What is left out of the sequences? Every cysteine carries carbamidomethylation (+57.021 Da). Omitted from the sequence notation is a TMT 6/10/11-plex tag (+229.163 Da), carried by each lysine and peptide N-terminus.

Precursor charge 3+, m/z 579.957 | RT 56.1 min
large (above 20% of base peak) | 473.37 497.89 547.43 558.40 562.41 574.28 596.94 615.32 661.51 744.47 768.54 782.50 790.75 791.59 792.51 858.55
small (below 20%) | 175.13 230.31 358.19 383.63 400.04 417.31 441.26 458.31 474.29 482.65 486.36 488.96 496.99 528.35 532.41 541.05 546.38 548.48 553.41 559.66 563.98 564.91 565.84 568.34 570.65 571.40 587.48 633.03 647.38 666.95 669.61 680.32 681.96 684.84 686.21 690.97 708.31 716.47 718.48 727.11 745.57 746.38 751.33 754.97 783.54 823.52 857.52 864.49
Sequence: QQEELLAEENQR with a sodium ion in place of a proton (+21.982 Da) (unlocalised), very likely
Source protein: Plectin (PLEC, Q15149) | Precursor neutral mass: 1736.849 Da
Assignments:
175.13	y1
358.19	b1
417.31	y3
441.26	y7²⁺
458.31	a2
486.36	b2
497.89	y8²⁺
528.35	y4-H2O
546.38	y4
553.41	y9-H2O²⁺
562.41	y9²⁺
574.28	parent-H2O³⁺
587.48	a3
596.94	b8²⁺
615.32	b3
661.51	b9²⁺
680.32	y5-NH3
690.97	y11²⁺
716.47	a4
718.48	b10²⁺
744.47	b4
745.57	b4 iso1
751.33	y6-NH3
768.54	y6
782.50	b11²⁺
857.52	b5
864.49	y7-NH3

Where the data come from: Organism of origin: Homo sapiens. Proteins were proteolysed with trypsin. Spectra were acquired by CID fragmentation; the instrument was Orbitrap Fusion Lumos. Fragment m/z values are accurate only to about 0.5.